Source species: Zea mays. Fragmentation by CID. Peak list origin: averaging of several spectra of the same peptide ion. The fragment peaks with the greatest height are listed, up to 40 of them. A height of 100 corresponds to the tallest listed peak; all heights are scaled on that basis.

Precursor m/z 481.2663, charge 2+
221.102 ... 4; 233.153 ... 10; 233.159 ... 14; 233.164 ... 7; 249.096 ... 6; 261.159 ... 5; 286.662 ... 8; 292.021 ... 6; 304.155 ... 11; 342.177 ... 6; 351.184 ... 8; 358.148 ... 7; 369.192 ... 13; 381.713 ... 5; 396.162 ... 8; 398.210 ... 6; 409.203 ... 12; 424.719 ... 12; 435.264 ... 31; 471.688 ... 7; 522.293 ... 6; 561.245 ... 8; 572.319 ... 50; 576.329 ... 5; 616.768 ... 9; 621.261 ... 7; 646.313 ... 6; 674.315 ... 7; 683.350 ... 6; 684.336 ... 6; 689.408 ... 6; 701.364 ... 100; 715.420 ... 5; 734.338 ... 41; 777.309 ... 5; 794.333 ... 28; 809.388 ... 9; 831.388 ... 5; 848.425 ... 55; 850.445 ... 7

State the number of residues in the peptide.
Peptide length = 7 residues.

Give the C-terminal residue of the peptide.
Arginine (R).

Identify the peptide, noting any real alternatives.
LFEHFLR (99%)

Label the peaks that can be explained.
[(233.164, "a2"), (261.159, "b2"), (286.662, "y4++"), (342.177, "y5-H2O++"), (351.184, "y5++"), (398.210, "int HFL"), (424.719, "y6++"), (435.264, "y3"), (572.319, "y4"), (674.315, "b5"), (683.350, "y5-H2O"), (684.336, "y5-NH3"), (701.364, "y5"), (831.388, "y6-NH3"), (848.425, "y6")]

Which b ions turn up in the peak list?
b2 and b5.

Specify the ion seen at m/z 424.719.
Identity of m/z 424.719: y6++ - the last 6 residues (FEHFLR), charge 2+.